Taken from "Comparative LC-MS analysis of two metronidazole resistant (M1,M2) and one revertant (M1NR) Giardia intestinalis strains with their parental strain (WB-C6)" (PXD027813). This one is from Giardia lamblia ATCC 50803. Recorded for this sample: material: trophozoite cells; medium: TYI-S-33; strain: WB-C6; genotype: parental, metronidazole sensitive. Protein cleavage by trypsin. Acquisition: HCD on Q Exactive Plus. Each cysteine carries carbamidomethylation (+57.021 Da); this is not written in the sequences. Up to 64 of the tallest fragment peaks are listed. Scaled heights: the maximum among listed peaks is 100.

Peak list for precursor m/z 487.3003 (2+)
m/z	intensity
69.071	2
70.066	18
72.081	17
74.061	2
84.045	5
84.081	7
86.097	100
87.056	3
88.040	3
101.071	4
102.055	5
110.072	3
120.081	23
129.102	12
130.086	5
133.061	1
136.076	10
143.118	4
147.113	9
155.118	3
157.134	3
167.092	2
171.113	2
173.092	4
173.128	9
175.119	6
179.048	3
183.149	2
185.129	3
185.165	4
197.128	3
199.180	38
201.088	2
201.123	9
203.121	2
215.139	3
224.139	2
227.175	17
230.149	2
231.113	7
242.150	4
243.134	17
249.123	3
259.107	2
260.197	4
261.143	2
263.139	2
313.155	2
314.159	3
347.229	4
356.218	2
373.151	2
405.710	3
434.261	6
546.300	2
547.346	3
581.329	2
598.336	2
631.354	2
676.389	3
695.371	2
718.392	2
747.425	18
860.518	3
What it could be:
1. LLAELSSLK (near certain)
Intensity explained: 63% | Bonds covered: 7 of 8 | Observed mass: 972.586 Da | Order taken from the database: none
Explained peaks:
147.113  y1 +K
260.197  y2 +L
347.229  y3 +S
434.261  y4 +S
547.346  y5 +L
676.389  y6 +E
747.425  y7 +A
227.175  b2 +LL
129.102  y1-H2O
130.086  y1-NH3
199.180  a2
157.134  internal-LA-CO
173.092  internal-AE-CO
173.128  internal-LS-CO
185.129  internal-LA
201.088  internal-AE
201.123  internal-LS
215.139  internal-EL-CO
243.134  internal-EL
84.045  imm. E-H2O
84.081  imm. K-NH3
86.097  imm. L/I
102.055  imm. E